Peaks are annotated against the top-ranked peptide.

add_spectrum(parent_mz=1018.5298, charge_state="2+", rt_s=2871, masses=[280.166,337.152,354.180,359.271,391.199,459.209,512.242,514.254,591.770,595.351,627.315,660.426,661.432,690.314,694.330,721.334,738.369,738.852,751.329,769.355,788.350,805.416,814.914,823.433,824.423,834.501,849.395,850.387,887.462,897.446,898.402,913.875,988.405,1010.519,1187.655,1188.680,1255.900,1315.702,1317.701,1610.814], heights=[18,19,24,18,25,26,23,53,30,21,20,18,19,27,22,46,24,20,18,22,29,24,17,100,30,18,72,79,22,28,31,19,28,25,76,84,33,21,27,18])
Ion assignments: 359.271 (y3); 660.426 (y6); 834.501 (y8); 1187.655 (y11); 1315.702 (y12); 823.433 (y15^2+); 887.462 (y16^2+); 391.199 (b3); 721.334 (b6); 849.395 (b7); 814.914 (y15-17^2+); 354.180 (QPQ internal)
Match: YVQC[Propionamide]GVQPQQSSVTTIVK
Conf.: 90%
Molecular formula: C88H146N24O29S
Calculated monoisotopic mass: 2035.0408 Da
Error: +2.1 ppm
Matched intensity: 36%
Cleavages seen: 7 of 17
From protein: Osmosensitive cation channel TMEM63C (TMEM63C, Q9P1W3)
Taxon: Homo sapiens
Precursor neutral mass: 2035.045 Da
Order taken from the database: Y1-V2, C4-V6, P8-Q10, V13-T15, I16-K18

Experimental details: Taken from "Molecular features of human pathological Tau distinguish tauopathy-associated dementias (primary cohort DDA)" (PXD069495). Source organism: Homo sapiens. Conditions of this sample: material: cerebral cortex; clinical group: chronic traumatic encephalopathy; extract: sarkosyl-insoluble fraction. For digestion, trypsin was used. The spectra were recorded on timsTOF Pro.